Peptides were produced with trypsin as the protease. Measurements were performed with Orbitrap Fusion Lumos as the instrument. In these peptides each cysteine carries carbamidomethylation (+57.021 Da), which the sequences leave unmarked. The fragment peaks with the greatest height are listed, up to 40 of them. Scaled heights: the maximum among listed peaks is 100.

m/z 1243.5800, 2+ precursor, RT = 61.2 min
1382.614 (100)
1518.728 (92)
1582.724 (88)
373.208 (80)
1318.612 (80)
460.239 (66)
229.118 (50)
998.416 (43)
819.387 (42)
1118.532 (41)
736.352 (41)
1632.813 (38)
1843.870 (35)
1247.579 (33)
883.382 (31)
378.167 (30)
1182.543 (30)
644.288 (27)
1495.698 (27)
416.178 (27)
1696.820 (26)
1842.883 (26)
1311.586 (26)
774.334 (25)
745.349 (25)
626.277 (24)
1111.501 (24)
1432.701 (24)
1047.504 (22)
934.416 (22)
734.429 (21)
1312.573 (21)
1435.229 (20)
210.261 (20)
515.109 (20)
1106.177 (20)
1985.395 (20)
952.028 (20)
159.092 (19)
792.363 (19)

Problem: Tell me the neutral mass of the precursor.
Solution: Multiplying (m/z − 1.00728) by 2 gives a neutral mass of 2485.145 Da.

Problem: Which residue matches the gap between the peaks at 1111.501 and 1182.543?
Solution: The gap equals 71.042 and corresponds to alanine (A), which has a residue mass of 71.037.

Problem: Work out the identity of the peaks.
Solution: y3 +PEK = 373.21, y4 +S = 460.24, y6 +FE = 736.35, y7 +M(+15.99) = 883.38, y8 +D = 998.42, y9 +I = 1111.50, y10 +A = 1182.54, y11 +E = 1311.59, y12 +A = 1382.61, y13 +I = 1495.70, y14 +S = 1582.72, y16 +FI = 1842.88, b2 +VE = 229.12, b6 = 644.29, y7-CH4SO = 819.39, y8-CH4SO = 934.42, y9-CH4SO = 1047.50, y10-CH4SO = 1118.53, y11-CH4SO = 1247.58, y12-CH4SO = 1318.61, y14-CH4SO = 1518.73, b6-H2O = 626.28, b7-NH3 = 774.33, internal TEF = 378.17, internal EANT = 416.18

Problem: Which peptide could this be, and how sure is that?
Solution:
1. VEANTEFISIAEAIDM(+15.99)FESPEK: 99%

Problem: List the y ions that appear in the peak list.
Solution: y3, y4, y6, y7, y8, y9, y10, y11, y12, y13, y14 and y16.

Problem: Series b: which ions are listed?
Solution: b2 and b6.

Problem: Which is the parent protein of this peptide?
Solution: Lipoprotein (CTM59_10660, A0A2M8TJ19), residues 44 to 65 (not unique: other genes encoding it, 1).